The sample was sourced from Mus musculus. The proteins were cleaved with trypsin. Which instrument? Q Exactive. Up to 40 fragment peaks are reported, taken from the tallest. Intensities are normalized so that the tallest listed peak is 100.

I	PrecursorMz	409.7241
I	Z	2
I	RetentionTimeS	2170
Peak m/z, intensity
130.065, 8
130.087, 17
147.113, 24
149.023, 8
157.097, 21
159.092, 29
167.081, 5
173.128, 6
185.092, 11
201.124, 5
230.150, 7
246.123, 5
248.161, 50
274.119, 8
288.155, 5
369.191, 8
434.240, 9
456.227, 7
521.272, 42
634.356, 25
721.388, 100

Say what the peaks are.
y1 +K 147.113; y2 +T 248.161; y3 +W 434.240; y4 +S 521.272; y5 +I 634.356; y6 +S 721.388; b2 +PS 185.092; y1-NH3 130.087; y2-H2O 230.150; b2-H2O 167.081; a2 157.097; SI-CO internal 173.128; SI internal 201.124; SW-CO internal 246.123; SW internal 274.119; SIS internal 288.155; imm(W) 159.092

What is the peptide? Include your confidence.
PSISWTK
Confidence: 0.99